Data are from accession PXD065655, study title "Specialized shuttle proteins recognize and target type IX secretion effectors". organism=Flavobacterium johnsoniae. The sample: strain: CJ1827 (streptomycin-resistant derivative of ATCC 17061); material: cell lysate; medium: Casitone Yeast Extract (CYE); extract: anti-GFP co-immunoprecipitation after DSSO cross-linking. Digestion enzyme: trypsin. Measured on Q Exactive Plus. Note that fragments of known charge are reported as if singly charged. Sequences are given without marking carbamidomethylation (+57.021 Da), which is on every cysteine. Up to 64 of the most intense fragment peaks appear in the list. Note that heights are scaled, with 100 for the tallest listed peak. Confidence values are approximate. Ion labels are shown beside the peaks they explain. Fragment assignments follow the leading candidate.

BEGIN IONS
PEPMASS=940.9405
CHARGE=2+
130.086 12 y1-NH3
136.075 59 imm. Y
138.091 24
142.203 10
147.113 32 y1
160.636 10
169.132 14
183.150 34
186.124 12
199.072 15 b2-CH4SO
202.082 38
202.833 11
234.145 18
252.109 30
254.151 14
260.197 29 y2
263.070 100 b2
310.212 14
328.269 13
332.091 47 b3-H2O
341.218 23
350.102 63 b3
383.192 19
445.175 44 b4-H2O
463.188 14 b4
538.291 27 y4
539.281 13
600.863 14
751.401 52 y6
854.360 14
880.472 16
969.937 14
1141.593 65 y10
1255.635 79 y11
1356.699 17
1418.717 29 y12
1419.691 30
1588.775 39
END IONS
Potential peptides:
  M(+15.99)DSLYNGGYINVYDIK, probability 99%
Formula: C84H125N19O28S | Theoretical neutral mass: 1879.8662 Da | Explained intensity: 60% | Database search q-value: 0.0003 | Source protein: Uncharacterized protein (Fjoh_4371, A5FBP5) | Order not shown by the fragments: M1-D2, G7-I10, N11-V12, Y13-D14